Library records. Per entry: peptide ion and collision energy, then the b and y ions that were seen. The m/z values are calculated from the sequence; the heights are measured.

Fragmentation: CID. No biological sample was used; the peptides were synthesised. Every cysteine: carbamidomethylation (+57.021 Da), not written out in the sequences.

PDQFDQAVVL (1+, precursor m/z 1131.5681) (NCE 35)
	341.146  4 "b3"
	488.214  7 "b4"
	603.241  31 "b5"
	644.361  2 "y6"
	731.299  10 "b6"
	802.337  27 "b7"
	901.405  76 "b8"
	1000.473  100 "b9"

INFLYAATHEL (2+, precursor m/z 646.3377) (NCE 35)
	228.134  19 "b2"
	261.145  6 "y2"
	375.203  44 "b3"
	398.203  23 "y3"
	459.240  3 "y8++"
	488.287  25 "b4"
	499.251  28 "y4"
	516.269  14 "b9++"
	532.774  11 "y9++"
	570.288  45 "y5"
	580.790  45 "b10++"
	589.796  26 "y10++"
	641.325  2 "y6"
	651.350  3 "b5"
	722.387  19 "b6"
	793.424  13 "b7"
	804.389  100 "y7"
	894.472  9 "b8"
	917.473  37 "y8"
	1031.531  31 "b9"
	1064.541  52 "y9"
	1160.573  7 "b10"
	1178.584  6 "y10"

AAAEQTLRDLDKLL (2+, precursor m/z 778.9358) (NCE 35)
	245.186  3 "y2"
	343.161  3 "b4"
	373.281  12 "y3"
	471.220  4 "b5"
	478.743  3 "b9++"
	488.308  4 "y4"
	572.267  3 "b6"
	592.799  7 "b11++"
	601.392  6 "y5"
	607.859  4 "y10++"
	656.846  9 "b12++"
	672.380  4 "y11++"
	685.352  3 "b7"
	707.899  15 "y12++"
	713.388  100 "b13++"
	716.419  3 "y6"
	743.417  4 "y13++"
	841.453  16 "b8"
	872.520  7 "y7"
	956.480  28 "b9"
	985.604  6 "y8"
	1069.564  45 "b10"
	1086.652  7 "y9"
	1184.591  82 "b11"
	1214.710  3 "y10"
	1312.686  13 "b12"

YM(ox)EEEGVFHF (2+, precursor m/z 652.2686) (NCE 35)
	303.145  9 "y2"
	311.106  23 "b2"
	440.149  17 "b3"
	450.214  19 "y3"
	497.219  2 "y8++"
	549.282  5 "y4"
	569.191  73 "b4"
	570.737  21 "y9++"
	606.303  26 "y5"
	698.234  7 "b5"
	735.346  18 "y6"
	755.255  2 "b6"
	854.324  9 "b7"
	864.389  16 "y7"
	993.431  100 "y8"
	1001.392  3 "b8"
	1138.451  3 "b9"
	1140.467  3 "y9"

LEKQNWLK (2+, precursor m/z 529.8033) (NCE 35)
	243.134  15 "b2"
	260.197  7 "y2"
	371.229  3 "b3"
	400.208  22 "b6++"
	408.740  100 "y6++"
	446.276  7 "y3"
	456.751  2 "b7++"
	473.261  27 "y7++"
	499.287  11 "b4"
	560.319  19 "y4"
	613.330  3 "b5"
	688.378  51 "y5"
	799.410  15 "b6"
	816.473  68 "y6"
	912.494  23 "b7"
	945.515  7 "y7"

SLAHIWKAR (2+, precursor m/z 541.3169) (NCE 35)
	175.119  10 "y1"
	201.123  8 "b2"
	246.156  12 "y2"
	261.655  4 "b5++"
	272.160  4 "b3"
	337.211  1 "y5++"
	374.251  16 "y3"
	405.740  87 "y6++"
	409.219  35 "b4"
	418.742  3 "b7++"
	441.259  92 "y7++"
	454.261  5 "b8++"
	497.801  14 "y8++"
	522.303  57 "b5"
	560.330  100 "y4"
	673.414  83 "y5"
	708.383  12 "b6"
	810.473  28 "y6"
	836.478  6 "b7"
	881.510  25 "y7"
	907.515  6 "b8"

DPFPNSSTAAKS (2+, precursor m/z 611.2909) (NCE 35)
	213.087  3 "b2"
	234.145  3 "y2"
	305.182  3 "y3"
	360.155  29 "b3"
	376.219  2 "y4"
	431.717  7 "y9++"
	457.208  2 "b4"
	477.267  3 "y5"
	505.251  87 "y10++"
	553.777  13 "y11++"
	558.770  8 "b11++"
	564.299  3 "y6"
	571.251  14 "b5"
	651.331  4 "y7"
	658.283  2 "b6"
	745.315  3 "b7"
	765.374  6 "y8"
	846.363  3 "b8"
	862.427  100 "y9"
	917.400  5 "b9"
	988.437  24 "b10"
	1009.495  9 "y10"

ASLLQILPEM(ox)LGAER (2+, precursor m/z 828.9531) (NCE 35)
	385.245  3 "b4"
	432.220  2 "y4"
	513.303  3 "b5"
	545.304  1 "y5"
	626.387  15 "b6"
	636.834  3 "y11++"
	692.340  2 "y6"
	693.376  4 "y12++"
	739.471  29 "b7"
	918.435  100 "y8"
	1031.519  45 "y9"
	1144.603  15 "y10"
	1225.686  2 "b11"
	1272.662  6 "y11"